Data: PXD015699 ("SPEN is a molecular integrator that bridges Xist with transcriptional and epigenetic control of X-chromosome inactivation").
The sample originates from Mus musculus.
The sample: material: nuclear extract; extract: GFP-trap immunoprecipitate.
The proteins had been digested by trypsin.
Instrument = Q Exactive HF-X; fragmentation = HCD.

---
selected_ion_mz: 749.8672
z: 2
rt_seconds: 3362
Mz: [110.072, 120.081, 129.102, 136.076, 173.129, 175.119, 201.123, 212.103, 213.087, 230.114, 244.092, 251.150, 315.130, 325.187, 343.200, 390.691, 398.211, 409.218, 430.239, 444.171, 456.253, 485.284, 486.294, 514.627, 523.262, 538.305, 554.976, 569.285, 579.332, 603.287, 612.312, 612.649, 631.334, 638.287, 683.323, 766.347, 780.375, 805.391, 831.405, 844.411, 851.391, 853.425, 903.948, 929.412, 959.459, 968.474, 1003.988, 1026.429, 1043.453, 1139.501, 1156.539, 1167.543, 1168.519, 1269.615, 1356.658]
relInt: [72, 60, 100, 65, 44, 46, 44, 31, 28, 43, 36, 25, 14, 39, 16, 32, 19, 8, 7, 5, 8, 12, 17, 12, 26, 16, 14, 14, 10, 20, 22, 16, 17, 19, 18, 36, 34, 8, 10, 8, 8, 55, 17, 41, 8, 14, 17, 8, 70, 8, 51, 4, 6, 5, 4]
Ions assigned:
| m/z | ion |
|---|---|
| 120.081 | immonium F |
| 136.076 | immonium Y |
| 173.129 | int SI-CO |
| 175.119 | y1 |
| 201.123 | int SI |
| 212.103 | b3-H2O |
| 230.114 | b3 |
| 244.092 | int QD |
| 325.187 | b4-H2O |
| 343.200 | b4 |
| 409.218 | y3 |
| 523.262 | y4 |
| 638.287 | y5 |
| 766.347 | y6 |
| 929.412 | y7 |
| 1026.429 | y8-NH3 |
| 1043.453 | y8 |
| 1156.539 | y9 |
| 1269.615 | y10 |
| 1356.658 | y11 |
Best hit: AASILNYQDNSFR, probability 0.99
Mods: none
Theoretical neutral mass: 1497.7212 Da
Share of listed intensity explained: 50%
Residues whose order the peaks leave open: S11-F12